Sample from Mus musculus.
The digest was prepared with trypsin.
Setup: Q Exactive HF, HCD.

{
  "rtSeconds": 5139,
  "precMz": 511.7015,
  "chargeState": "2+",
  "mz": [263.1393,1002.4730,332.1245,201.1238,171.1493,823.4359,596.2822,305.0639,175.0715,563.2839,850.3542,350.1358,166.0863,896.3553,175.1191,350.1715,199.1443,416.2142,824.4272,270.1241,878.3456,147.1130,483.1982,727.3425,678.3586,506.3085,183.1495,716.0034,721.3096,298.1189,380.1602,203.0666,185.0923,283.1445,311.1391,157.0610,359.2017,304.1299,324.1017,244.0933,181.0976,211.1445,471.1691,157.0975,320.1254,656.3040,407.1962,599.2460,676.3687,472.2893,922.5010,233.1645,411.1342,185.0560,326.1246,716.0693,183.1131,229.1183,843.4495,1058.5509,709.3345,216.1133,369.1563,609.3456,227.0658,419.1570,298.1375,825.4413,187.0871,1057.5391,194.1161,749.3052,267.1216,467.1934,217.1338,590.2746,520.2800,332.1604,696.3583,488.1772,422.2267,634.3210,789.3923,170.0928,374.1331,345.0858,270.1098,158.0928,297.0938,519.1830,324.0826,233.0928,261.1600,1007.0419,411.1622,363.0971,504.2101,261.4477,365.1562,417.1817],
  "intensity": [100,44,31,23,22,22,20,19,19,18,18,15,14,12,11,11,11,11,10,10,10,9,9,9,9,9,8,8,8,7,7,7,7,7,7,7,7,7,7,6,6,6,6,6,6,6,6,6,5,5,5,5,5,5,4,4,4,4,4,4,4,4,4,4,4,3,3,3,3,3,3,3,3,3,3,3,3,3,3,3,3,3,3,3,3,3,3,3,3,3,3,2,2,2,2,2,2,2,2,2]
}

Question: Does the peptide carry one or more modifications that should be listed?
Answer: Yes, this peptide has carbamidomethylation on C5.

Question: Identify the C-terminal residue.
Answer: Phenylalanine (F)

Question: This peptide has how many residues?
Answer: Peptide length = 8 residues.

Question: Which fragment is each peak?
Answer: 166.09 = y1 | 175.07 = a2 | 185.06 = b2-H2O | 203.07 = b2 | 263.14 = y2 | 332.12 = b3-H2O | 332.16 = y3-H2O | 350.14 = b3 | 350.17 = y3 | 411.13 = internal-YC(+57.02)S | 471.17 = internal-FYC(+57.02)

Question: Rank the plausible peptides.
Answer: DSFYC(+57.02)SPF - 0.95

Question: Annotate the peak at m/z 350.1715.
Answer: The identity of the m/z 350.1715 peak is y3: the last 3 residues (SPF), charge 1+.